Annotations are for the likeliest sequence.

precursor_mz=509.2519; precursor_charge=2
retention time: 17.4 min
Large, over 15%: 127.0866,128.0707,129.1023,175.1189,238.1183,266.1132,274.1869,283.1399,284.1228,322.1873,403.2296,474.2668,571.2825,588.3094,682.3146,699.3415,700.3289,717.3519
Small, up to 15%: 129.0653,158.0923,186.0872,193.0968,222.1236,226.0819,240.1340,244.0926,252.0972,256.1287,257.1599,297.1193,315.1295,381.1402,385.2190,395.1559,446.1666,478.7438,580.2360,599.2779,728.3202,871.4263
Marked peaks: 158.0923: y1-NH3, 175.1189: y1, 186.0872: int(NA), 226.0819: int(EN-H2O), 244.0926: int(EN), 257.1599: y2-NH3, 274.1869: y2, 283.1399: b2-H2O, 284.1228: b2-NH3, 297.1193: int(ENA-H2O), 315.1295: int(ENA), 385.2190: y3-H2O, 403.2296: y3, 474.2668: y4, 571.2825: y5-NH3, 588.3094: y5, 699.3415: y6-H2O, 700.3289: y6-NH3, 717.3519: y6, 871.4263: y7-NH3
Potential peptides:
#1 EK(+43.01)ENAEVR (85%)
Modifications: carbamylation on K2; Formula: C40H68N14O17; Theoretical neutral mass: 1016.4887 Da; Intensity explained: 63%; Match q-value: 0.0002; Protein: T-complex protein 1 subunit eta (PTSG_06393, F2UCS5); Residues: 260-267; Protein's organism: Salpingoeca rosetta; Precursor neutral mass: 1016.489 Da

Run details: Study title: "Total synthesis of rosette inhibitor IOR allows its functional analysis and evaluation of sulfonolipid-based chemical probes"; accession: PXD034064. Photoaffinity probe (7.5 µM) labelling with UV crosslinking, then click chemistry to biotin-TAMRA. Streptavidin enrichment with on-bead trypsin/Lys-C digestion, or in-gel digestion. Nano-LC on a 50 cm C18 column, DDA on Q Exactive Plus/HF. Cleavage enzyme: trypsin.